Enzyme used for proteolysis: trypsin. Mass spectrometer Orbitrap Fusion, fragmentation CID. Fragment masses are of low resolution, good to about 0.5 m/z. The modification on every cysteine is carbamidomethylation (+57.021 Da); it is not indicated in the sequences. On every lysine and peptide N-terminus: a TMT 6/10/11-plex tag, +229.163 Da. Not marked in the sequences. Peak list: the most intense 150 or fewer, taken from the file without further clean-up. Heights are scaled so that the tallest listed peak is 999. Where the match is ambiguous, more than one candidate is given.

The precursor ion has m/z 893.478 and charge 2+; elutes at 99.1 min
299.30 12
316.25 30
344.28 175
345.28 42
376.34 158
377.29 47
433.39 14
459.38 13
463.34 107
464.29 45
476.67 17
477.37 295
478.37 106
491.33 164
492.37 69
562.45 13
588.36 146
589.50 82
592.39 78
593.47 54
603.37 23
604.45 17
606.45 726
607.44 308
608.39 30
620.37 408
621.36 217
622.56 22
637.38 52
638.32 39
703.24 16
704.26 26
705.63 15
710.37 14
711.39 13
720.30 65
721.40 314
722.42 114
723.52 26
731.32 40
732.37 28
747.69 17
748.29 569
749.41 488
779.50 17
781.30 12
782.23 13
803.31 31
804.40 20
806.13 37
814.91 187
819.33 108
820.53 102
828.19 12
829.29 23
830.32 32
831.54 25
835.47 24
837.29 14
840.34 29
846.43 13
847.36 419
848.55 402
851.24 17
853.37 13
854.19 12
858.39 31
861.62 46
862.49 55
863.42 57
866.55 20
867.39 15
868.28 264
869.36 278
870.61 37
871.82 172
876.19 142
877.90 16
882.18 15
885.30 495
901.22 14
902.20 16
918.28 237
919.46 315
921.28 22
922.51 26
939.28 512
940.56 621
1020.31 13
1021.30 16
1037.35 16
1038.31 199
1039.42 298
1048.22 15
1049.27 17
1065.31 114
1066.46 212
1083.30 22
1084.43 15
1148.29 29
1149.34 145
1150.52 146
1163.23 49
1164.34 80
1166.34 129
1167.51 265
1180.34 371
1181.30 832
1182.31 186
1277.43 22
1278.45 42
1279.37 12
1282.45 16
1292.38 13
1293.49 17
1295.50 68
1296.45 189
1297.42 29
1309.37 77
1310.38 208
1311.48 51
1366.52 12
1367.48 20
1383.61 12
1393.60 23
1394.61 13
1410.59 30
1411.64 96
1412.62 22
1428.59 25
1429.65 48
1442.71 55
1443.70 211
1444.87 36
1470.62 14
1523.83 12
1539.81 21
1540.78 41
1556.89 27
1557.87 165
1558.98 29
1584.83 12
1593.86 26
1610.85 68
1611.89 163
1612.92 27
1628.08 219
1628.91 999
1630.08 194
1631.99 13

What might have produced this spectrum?
* NFEQVAFDETK 99%

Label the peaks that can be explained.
{"316.25": "a1", "344.28": "b1", "376.34": "y1", "377.29": "y1 isotope", "463.34": "a2", "477.37": "y2", "478.37": "y2 isotope", "491.33": "b2", "492.37": "b2 isotope", "588.36": "y3-H2O", "592.39": "a3", "603.37": "b3-NH3", "606.45": "y3", "607.44": "y3 isotope", "620.37": "b3", "621.36": "b3 isotope", "704.26": "y4-NH3", "720.30": "a4", "721.40": "y4", "722.42": "y4 isotope", "731.32": "b4-NH3", "748.29": "b4", "819.33": "a5", "829.29": "b5-H2O", "830.32": "b5-NH3", "847.36": "b5", "868.28": "y5", "885.30": "p-NH3++", "918.28": "b6", "921.28": "y6-H2O", "922.51": "y6-NH3", "939.28": "y6", "1038.31": "y7", "1065.31": "b7", "1166.34": "y8", "1180.34": "b8", "1277.43": "y9-H2O", "1295.50": "y9", "1309.37": "b9", "1393.60": "b10-NH3", "1394.61": "b10-NH3 isotope", "1410.59": "b10", "1442.71": "y10"}

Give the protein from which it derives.
Protein disulfide-isomerase A2 (PDIA2, Q13087), residues 397 to 407.